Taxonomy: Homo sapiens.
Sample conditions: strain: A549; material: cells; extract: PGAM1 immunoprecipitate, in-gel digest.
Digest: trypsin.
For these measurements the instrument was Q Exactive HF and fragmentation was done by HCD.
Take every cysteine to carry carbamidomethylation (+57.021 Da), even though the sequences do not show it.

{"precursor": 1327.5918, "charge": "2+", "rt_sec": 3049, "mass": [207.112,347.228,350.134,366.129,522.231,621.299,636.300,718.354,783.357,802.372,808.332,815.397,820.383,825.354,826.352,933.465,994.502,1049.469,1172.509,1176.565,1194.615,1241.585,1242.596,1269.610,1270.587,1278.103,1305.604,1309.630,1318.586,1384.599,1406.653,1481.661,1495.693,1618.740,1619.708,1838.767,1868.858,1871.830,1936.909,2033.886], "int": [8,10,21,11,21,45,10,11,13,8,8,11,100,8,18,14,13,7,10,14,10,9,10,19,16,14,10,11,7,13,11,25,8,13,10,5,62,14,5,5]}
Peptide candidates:
- RSYDVPPPPMEPDHPFY[+79.9663]SNISK picked at isotope +1: 85%
Mods: phosphorylation on Y17; Formula: C117H170N29O38PS; Calculated monoisotopic mass: 2652.1720 Da; Matched intensity: 34%; Cleavages seen: 8 of 21
Peak labels:
* 347.228 = y3 +ISK
* 1172.509 = y9
* 1384.599 = y11 +PD
* 1838.767 = y15
* 522.231 = b4
* 621.299 = b5 +V
* 718.354 = b6 +P
* 815.397 = b7 +P
* 1269.610 = b11
* 1481.661 = b13 +PD
* 1618.740 = b14 +H
* 1278.103 = prec-H3PO4++
* 1318.586 = prec-NH3++
* 366.129 = internal SYD